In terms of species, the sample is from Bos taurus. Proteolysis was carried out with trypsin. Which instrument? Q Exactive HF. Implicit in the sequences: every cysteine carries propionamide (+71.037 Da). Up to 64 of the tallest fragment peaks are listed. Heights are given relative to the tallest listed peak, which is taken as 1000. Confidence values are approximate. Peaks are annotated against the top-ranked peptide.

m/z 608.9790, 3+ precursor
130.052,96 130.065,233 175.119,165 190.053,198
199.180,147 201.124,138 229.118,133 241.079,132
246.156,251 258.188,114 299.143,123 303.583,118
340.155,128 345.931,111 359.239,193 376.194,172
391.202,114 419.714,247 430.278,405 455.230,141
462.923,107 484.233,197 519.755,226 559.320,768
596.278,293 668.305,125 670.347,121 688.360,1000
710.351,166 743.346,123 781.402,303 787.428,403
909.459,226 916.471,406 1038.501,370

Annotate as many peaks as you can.
y(1) +R = 175.119, y(2) +A = 246.156, y(3) +L = 359.239, y(4) +A = 430.278, y(5) +E = 559.320, y(6) +E = 688.360, y(7) +V = 787.428, y(8) +E = 916.471, b(7) = 668.305, b(8) +L = 781.402, b(8)^2 = 391.202, b(9) +Q = 909.459, b(9)^2 = 455.230, b(10) +E = 1038.501, b(10)^2 = 519.755, y(6)-18 = 670.347, internal-EV-28 = 201.124, internal-EV = 229.118

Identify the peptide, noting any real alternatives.
APGGHFTLQEVEEALAR [firm]